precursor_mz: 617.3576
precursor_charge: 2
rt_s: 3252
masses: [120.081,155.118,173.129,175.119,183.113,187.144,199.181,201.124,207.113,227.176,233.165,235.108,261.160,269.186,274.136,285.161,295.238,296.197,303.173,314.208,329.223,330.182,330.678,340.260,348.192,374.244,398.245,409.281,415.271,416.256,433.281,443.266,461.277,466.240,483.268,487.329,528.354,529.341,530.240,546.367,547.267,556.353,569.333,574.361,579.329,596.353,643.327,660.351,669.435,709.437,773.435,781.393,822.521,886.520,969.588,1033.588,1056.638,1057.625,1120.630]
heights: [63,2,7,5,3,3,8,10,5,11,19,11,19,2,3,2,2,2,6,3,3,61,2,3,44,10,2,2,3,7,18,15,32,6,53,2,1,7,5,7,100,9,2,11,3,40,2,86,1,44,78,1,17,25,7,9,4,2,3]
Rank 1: LSFLILPM(ox)QR [favoured, 80%]; ISFLILPM(ox)QR [outside chance, 20%]
The sequence fits with Ile and with Leu.
Ion assignments (best match):
120.081: Imm-F
173.129: a2
175.119: y1
183.113: b2-H2O
199.181: internal LI-CO
201.124: b2
207.113: internal SF-CO
227.176: internal LI
233.165: internal FL-CO
235.108: internal SF
261.160: internal FL
330.182: b3-H2O
330.678: y5(2+)
340.260: internal LIL
348.192: b3
374.244: internal FLI
433.281: a4
443.266: b4-H2O
461.277: b4
483.268: y4-CH4SO
487.329: internal FLIL
530.240: y4-NH3
546.367: a5
547.267: y4
556.353: b5-H2O
574.361: b5
596.353: y5-CH4SO
643.327: y5-NH3
660.351: y5
669.435: b6-H2O
709.437: y6-CH4SO
773.435: y6
822.521: y7-CH4SO
886.520: y7
969.588: y8-CH4SO
1033.588: y8
1120.630: y9

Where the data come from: The sample originates from Homo sapiens. Peptides were fragmented with HCD.